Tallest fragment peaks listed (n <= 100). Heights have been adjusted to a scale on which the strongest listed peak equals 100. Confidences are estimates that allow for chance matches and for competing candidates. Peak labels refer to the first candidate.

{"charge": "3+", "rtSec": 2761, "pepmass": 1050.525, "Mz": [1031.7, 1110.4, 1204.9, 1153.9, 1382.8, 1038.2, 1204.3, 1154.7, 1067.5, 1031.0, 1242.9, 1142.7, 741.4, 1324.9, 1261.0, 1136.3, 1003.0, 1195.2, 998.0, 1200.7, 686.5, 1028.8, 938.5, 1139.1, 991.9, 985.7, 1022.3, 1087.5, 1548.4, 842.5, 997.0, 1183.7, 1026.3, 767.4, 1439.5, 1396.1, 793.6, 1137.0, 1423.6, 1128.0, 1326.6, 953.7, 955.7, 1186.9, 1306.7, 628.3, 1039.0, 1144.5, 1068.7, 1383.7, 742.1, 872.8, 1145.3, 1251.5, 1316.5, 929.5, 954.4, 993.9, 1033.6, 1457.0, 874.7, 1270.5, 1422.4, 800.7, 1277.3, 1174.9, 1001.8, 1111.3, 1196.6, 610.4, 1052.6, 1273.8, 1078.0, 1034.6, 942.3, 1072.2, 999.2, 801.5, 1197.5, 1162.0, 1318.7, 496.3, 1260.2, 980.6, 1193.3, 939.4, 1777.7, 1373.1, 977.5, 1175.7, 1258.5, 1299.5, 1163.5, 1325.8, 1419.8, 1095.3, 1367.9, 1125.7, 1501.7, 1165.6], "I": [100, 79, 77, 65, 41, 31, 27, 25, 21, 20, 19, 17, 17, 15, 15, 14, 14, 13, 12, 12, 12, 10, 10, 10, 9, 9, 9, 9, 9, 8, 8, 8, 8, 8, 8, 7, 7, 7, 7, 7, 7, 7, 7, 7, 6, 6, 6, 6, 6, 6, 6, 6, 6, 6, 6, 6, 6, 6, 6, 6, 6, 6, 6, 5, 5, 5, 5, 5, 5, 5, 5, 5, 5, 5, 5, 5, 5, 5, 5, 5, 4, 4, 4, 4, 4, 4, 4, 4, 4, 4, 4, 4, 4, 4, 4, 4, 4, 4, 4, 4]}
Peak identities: y7 = 793.6 | y12(2+) = 686.5 | y15(2+) = 874.7 | y17(2+) = 1003.0 | y18(2+) = 1031.7 | y20(2+) = 1110.4 | y21(2+) = 1153.9 | y22(2+) = 1204.9 | y23(2+) = 1261.0 | y24(2+) = 1324.9 | y25(2+) = 1382.8 | b6 = 628.3 | b7 = 741.4 | b8 = 842.5 | b9 = 929.5 | b11 = 1087.5 | b12 = 1144.5 | b13 = 1273.8 | b17 = 1777.7 | b19(2+) = 997.0 | b28(2+) = 1501.7 | y16(2+) or y8-H2O = 938.5 | y19(2+) or y9-H2O = 1067.5
Match: SAILDQLTSSAGEQFTQSQAQ[+0.9840]YAIDHLPK isolated at M+1 [0.75]; else SAILDQLTSSAGEQFTQSQ[+0.9840]AQYAIDHLPK isolated at M+1 [0.15]
Protein: Prophage P1 protein 5, superinfection exclusion (Cell surface N-anchored) (lp_0628, F9UL91) | Neutral mass: 3148.553 Da (M+1 peak)

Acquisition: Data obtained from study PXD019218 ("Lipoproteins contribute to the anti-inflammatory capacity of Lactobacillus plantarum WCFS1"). The sample was prepared from Lactiplantibacillus plantarum WCFS1. Culture supernatant proteins TCA-precipitated, SDS-PAGE, five gel slices per sample, in-gel trypsin digestion, C18 cleanup, nanoLC (EASY-nLC) on LTQ Orbitrap XL, label-free quantitation. The sample: strain: WCFS1; material: culture supernatant proteins; medium: chemically defined medium; extract: TCA precipitation, SDS-PAGE gel slices; genotype: lgt deletion mutant; fraction: gel slice 5. Protein digestion was performed with trypsin. Ion dissociation was performed by CID. Low-resolution MS/MS; allow 0.5 m/z on fragment masses.